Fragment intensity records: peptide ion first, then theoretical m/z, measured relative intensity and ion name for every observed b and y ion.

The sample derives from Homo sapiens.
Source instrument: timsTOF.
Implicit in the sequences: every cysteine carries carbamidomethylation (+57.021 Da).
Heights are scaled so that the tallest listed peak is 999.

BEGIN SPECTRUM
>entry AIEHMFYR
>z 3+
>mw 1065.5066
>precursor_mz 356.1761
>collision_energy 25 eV
Peak m/z & INTENSITY & Ion \\
338.182 & 672 & y2 \\
377.179 & 547 & y5 2+ \\
441.700 & 402 & y6 2+ \\
451.230 & 264 & b4 \\
485.251 & 999 & y3 \\
498.242 & 358 & y7 2+ \\
616.291 & 710 & y4 \\
753.350 & 842 & y5 \\
882.393 & 327 & y6 \\
END SPECTRUM

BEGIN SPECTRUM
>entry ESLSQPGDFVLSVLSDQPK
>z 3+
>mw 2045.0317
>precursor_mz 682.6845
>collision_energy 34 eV
Peak m/z & INTENSITY & Ion \\
244.166 & 158 & y2 \\
330.166 & 87 & b3 \\
372.224 & 152 & y3 \\
417.198 & 291 & b4 \\
487.251 & 215 & y4 \\
493.779 & 148 & y9 2+ \\
545.257 & 329 & b5 \\
574.283 & 249 & y5 \\
687.367 & 999 & y6 \\
751.398 & 120 & y14 2+ \\
786.436 & 130 & y7 \\
814.358 & 70 & b8 \\
858.944 & 39 & y16 2+ \\
873.468 & 477 & y8 \\
915.486 & 126 & y17 2+ \\
961.426 & 201 & b9 \\
986.552 & 182 & y9 \\
1060.495 & 109 & b10 \\
1085.620 & 34 & y10 \\
1173.579 & 70 & b11 \\
1260.611 & 39 & b12 \\
1347.715 & 70 & y12 \\
END SPECTRUM

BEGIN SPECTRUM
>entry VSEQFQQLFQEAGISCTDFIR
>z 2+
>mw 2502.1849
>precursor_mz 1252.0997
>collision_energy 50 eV
Peak m/z & INTENSITY & Ion \\
435.271 & 805 & y3 \\
444.209 & 278 & b4 \\
550.298 & 943 & y4 \\
591.277 & 518 & b5 \\
651.346 & 601 & y5 \\
719.336 & 620 & b6 \\
811.377 & 518 & y6 \\
847.394 & 888 & b7 \\
898.409 & 823 & y7 \\
960.479 & 740 & b8 \\
1011.493 & 527 & y8 \\
1068.514 & 389 & y9 \\
1107.547 & 342 & b9 \\
1139.551 & 444 & y10 \\
1268.594 & 999 & y11 \\
1364.648 & 657 & b11 \\
1396.653 & 426 & y12 \\
1435.685 & 870 & b12 \\
1543.721 & 416 & y13 \\
END SPECTRUM

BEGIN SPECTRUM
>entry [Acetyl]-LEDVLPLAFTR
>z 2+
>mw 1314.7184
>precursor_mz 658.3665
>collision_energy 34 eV
Peak m/z & INTENSITY & Ion \\
285.145 & 207 & b2 \\
400.171 & 318 & b3 \\
423.235 & 327 & y3 \\
494.272 & 189 & y4 \\
499.240 & 390 & b4 \\
607.356 & 78 & y5 \\
612.324 & 249 & b5 \\
704.409 & 999 & y6 \\
817.493 & 213 & y7 \\
916.561 & 213 & y8 \\
1031.588 & 282 & y9 \\
1160.631 & 99 & y10 \\
END SPECTRUM

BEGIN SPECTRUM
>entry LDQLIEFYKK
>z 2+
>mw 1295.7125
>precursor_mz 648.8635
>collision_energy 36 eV
Peak m/z & INTENSITY & Ion \\
275.208 & 699 & y2 \\
357.177 & 728 & b3 \\
438.271 & 578 & y3 \\
470.261 & 492 & b4 \\
583.345 & 328 & b5 \\
585.340 & 999 & y4 \\
714.382 & 564 & y5 \\
827.466 & 492 & y6 \\
940.550 & 614 & y7 \\
1068.609 & 471 & y8 \\
1183.636 & 400 & y9 \\
END SPECTRUM

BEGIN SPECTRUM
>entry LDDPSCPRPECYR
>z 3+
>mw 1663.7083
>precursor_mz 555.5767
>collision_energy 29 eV
Peak m/z & INTENSITY & Ion \\
229.118 & 73 & b2 \\
344.145 & 127 & b3 \\
362.658 & 42 & y5 2+ \\
441.198 & 63 & b4 \\
489.235 & 255 & y7 2+ \\
498.213 & 32 & y3 \\
569.250 & 83 & y8 2+ \\
612.766 & 222 & y9 2+ \\
661.292 & 999 & y10 2+ \\
718.806 & 536 & y11 2+ \\
724.308 & 79 & y5 \\
776.319 & 403 & y12 2+ \\
941.415 & 34 & b8 \\
END SPECTRUM

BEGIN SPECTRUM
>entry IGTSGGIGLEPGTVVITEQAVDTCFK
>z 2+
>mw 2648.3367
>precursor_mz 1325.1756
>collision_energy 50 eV
Peak m/z & INTENSITY & Ion \\
555.260 & 393 & y4 \\
670.286 & 471 & y5 \\
756.425 & 999 & b9 \\
968.451 & 719 & y8 \\
1140.589 & 629 & b13 \\
END SPECTRUM

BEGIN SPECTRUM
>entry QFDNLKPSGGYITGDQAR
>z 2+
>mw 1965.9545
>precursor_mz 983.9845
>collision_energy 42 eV
Peak m/z & INTENSITY & Ion \\
374.215 & 656 & y3 \\
618.288 & 913 & b5 \\
746.383 & 328 & b6 \\
1037.501 & 390 & y10 \\
1221.586 & 999 & y12 \\
1462.765 & 359 & y14 \\
END SPECTRUM

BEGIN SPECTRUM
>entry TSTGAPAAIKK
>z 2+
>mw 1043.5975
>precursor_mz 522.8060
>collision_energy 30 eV
Peak m/z & INTENSITY & Ion \\
388.292 & 377 & y3 \\
459.329 & 394 & y4 \\
515.246 & 999 & b6 \\
530.366 & 627 & y5 \\
586.283 & 450 & b7 \\
627.419 & 788 & y6 \\
657.320 & 333 & b8 \\
698.456 & 139 & y7 \\
755.477 & 377 & y8 \\
770.404 & 294 & b9 \\
856.525 & 300 & y9 \\
898.499 & 405 & b10 \\
END SPECTRUM

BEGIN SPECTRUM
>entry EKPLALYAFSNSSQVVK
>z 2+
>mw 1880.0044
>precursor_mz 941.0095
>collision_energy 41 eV
Peak m/z & INTENSITY & Ion \\
473.308 & 413 & y4 \\
539.319 & 389 & b5 \\
647.372 & 276 & y6 \\
652.403 & 453 & b6 \\
815.466 & 320 & b7 \\
848.447 & 999 & y8 \\
886.503 & 369 & b8 \\
995.516 & 350 & y9 \\
1033.572 & 344 & b9 \\
1066.553 & 256 & y10 \\
1229.616 & 221 & y11 \\
1342.700 & 266 & y12 \\
1413.737 & 202 & y13 \\
END SPECTRUM

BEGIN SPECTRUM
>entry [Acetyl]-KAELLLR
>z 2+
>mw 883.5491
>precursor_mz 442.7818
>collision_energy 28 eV
Peak m/z & INTENSITY & Ion \\
242.150 & 282 & b2 \\
288.203 & 330 & y2 \\
371.193 & 248 & b3 \\
401.287 & 999 & y3 \\
484.277 & 333 & b4 \\
514.371 & 762 & y4 \\
643.414 & 135 & y5 \\
END SPECTRUM